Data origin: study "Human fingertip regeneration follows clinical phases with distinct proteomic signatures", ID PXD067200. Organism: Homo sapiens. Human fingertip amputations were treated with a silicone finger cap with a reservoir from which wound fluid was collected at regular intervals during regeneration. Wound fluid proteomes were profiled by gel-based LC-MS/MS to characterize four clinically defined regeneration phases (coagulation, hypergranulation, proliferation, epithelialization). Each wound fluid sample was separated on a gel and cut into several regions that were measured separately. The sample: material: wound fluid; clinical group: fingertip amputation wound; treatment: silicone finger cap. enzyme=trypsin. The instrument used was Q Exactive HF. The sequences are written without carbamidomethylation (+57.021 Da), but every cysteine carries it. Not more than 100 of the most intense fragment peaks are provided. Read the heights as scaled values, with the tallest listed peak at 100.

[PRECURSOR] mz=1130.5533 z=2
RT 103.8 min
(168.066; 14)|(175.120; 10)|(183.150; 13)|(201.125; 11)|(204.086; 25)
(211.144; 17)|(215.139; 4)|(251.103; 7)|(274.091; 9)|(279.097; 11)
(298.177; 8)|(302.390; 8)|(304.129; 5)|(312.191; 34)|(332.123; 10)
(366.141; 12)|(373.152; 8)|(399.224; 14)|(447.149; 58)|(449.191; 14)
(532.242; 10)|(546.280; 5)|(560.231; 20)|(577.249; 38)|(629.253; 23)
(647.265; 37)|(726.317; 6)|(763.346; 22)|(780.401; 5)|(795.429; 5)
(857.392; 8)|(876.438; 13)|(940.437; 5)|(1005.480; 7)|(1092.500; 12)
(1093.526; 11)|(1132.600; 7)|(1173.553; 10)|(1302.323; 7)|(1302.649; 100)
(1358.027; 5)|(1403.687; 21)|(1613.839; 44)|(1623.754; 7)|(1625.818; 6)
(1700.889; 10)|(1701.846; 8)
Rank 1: (-17.03)-QGYDLSPLTPLSELSVQCNR
Posterior probability: 99%
Modified residues: cyclisation to pyroglutamate on the N-terminus; Formula: C97H154N26O34S; Calculated monoisotopic mass: 2259.0841 Da; Precursor mass error: +3.5 ppm; Explained intensity: 78%; Backbone bonds with an ion: 13 of 19; Taxon: Homo sapiens; Order not shown by the fragments: Q1-Y3, P7-L8, P10-L11, S15-V16, C18-N19
Peak labels:
- y1, 175.120
- y3, 449.191
- y4, 577.249
- y6, 763.346
- y7, 876.438
- y8, 1005.480
- y9, 1092.500
- y11, 1302.649
- y12, 1403.687
- y14, 1613.839
- y15, 1700.889
- b3, 332.123
- b4, 447.149
- b5, 560.231
- b6, 647.265
- b8, 857.392
- b6-H2O, 629.253
- b7-H2O, 726.317
- b9-H2O, 940.437
- a3, 304.129
- a5, 532.242
- PL-CO internal, 183.150
- PL internal, 211.144
- LT internal, 215.139
- YD-CO internal, 251.103
- YD internal, 279.097
- LSP internal, 298.177
- PLT internal, 312.191
- SPLT internal, 399.224